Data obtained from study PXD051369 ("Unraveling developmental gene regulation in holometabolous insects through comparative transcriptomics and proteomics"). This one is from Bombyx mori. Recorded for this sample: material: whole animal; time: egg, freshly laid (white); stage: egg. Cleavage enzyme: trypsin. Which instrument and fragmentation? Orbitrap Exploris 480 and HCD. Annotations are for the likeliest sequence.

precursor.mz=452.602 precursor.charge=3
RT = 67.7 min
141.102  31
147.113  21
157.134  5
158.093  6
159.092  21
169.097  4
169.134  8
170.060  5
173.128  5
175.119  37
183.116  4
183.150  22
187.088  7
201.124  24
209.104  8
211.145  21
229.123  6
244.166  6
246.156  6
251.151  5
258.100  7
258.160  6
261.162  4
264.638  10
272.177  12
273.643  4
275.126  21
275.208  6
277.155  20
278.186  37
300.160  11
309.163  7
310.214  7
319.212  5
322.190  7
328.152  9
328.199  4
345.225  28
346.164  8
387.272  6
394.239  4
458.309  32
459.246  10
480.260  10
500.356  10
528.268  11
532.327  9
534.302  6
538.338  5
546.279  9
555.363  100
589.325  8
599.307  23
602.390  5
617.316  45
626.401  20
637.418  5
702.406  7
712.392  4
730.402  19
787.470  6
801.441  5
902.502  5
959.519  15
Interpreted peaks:
y1 175.119
y2 246.156
y3 345.225
y4 458.309
y5 555.363
y5(2+) 278.186
y6 626.401
b2 275.126
b3 346.164
b4 459.246
b5 546.279
b5(2+) 273.643
b6 617.316
b6(2+) 309.163
b7 730.402
b8 801.441
y1-NH3 158.093
y3-NH3 328.199
y5-NH3 538.338
b3-H2O 328.152
b5-H2O 528.268
b5-H2O(2+) 264.638
b6-H2O 599.307
b6-H2O(2+) 300.160
b7-H2O 712.392
a6 589.325
a7 702.406
AP-CO internal 141.102
AP internal 169.097
LS-CO internal 173.128
PL-CO internal 183.150
LS internal 201.124
HA internal 209.104
PL internal 211.145
PLV internal 310.214
HAL internal 322.190
Peptide: HHALSALAPLVAR
Match confidence: confident, 99%
Matched intensity: 73%
Backbone bonds with an ion: 11 of 12
Species: Bombyx mori
Neutral mass: 1354.784 Da
Order not shown by the fragments: none